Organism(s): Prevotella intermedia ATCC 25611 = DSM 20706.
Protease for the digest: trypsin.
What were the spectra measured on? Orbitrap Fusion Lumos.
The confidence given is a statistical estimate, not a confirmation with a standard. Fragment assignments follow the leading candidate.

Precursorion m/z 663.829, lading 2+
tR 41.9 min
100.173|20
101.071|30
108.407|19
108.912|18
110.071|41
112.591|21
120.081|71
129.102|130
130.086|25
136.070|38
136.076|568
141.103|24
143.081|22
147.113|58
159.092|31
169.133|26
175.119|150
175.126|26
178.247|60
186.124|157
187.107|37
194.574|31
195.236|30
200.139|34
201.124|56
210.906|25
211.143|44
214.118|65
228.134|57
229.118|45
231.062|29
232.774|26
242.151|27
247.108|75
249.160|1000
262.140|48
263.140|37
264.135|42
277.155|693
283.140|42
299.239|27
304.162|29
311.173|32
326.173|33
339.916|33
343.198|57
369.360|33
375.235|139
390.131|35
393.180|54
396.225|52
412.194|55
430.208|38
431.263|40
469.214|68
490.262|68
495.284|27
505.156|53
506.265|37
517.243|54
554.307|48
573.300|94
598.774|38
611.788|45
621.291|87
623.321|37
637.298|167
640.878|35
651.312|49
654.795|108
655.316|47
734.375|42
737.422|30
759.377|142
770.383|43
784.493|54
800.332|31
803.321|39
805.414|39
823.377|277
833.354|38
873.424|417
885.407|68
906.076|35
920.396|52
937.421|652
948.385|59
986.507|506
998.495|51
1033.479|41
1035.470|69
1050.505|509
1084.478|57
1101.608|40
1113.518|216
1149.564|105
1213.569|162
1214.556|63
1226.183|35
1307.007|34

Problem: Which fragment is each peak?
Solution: y1+ +R 175.119, y3+ +SI 375.235, y4+ +D 490.262, y5+ +M[+15.9949] 637.298, y6+ +W 823.377, y6++ 412.194, y7+ +N 937.421, y7++ 469.214, y8+ +I 1050.505, y9+ +Y 1213.569, b2+ +IY 277.155, y5-CH4SO+ 573.300, y6-CH4SO+ 759.377, y7-CH4SO+ 873.424, y7-NH3+ 920.396, y8-CH4SO+ 986.507, y8-NH3+ 1033.479, y8-NH3++ 517.243, y9-CH4SO+ 1149.564, y9-NH3++ 598.774, a2+ 249.160, prec-NH3++ 655.316, int(IN-CO) 200.139, int(SI) 201.124, int(IN) 228.134, imm Y 136.076, imm W 159.092

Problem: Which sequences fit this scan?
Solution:
1. IYINWM[+15.9949]DSIR	99%

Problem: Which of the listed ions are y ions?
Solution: y1, y3, y4, y5, y6, y7, y8 and y9.